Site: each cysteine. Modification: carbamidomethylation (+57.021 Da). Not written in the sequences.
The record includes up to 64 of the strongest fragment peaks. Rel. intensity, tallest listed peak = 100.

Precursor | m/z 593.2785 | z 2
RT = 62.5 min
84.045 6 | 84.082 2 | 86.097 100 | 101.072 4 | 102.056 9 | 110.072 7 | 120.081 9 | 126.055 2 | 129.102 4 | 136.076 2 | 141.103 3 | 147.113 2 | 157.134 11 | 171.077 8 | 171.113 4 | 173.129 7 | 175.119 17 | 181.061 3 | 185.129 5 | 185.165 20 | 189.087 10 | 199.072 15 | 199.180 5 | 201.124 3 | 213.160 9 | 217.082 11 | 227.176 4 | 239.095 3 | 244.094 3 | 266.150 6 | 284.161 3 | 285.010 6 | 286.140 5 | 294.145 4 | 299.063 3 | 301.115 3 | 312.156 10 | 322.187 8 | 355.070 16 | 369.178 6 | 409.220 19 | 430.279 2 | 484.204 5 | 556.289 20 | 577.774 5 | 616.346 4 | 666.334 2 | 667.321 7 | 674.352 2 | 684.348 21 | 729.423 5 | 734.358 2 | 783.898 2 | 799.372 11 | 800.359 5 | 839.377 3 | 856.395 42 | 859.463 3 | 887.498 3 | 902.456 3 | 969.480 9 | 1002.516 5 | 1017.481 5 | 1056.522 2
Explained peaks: 86.10 -> imm(L/I) | 856.40 -> y(7) | 684.35 -> y(5) | 556.29 -> y(4) | 409.22 -> y(3) | 175.12 -> y(1) | 199.07 -> b(2)-H2O | 217.08 -> b(2) | 799.37 -> y(6) | 312.16 -> b(3)-H2O | 189.09 -> a(2) | 102.06 -> a(1) | 969.48 -> y(8) | 120.08 -> imm(F) | 322.19 -> y(2) | 173.13 -> int(SL-CO) | 667.32 -> y(5)-NH3 | 84.05 -> imm(E-H2O) | 369.18 -> b(4)-H2O | 484.20 -> b(5)-H2O | 286.14 -> int(LGD) | 101.07 -> imm(Q) | 171.11 -> int(LG) | 201.12 -> int(SL) | 839.38 -> y(7)-NH3 | 301.12 -> int(GDQ) | 244.09 -> int(DQ) | 666.33 -> y(5)-H2O | 1056.52 -> y(9)
Proposed peptide: ESLGDQFSFR (prob. 99%)
Calculated mass: 1184.5462 Da
Matched intensity: 68%
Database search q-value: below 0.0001
Species: Paracoccus denitrificans
Precursor neutral mass: 1184.542 Da
Likely co-fragmented peptide: ALDSALAQIER (2+, m/z 593.83): 185.13 -> b(2) | 616.35 -> y(5) | 729.42 -> y(6) | 887.50 -> y(8) | 1002.52 -> y(9)

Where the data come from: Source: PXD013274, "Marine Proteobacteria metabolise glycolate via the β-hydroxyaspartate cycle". Species: Paracoccus denitrificans PD1222. The sample: strain: PD1222; material: cells; time: mid-exponential phase; extract: SDS lysate, tryptic peptides (SP3). The digesting enzyme was trypsin. Analysis was carried out on Q Exactive.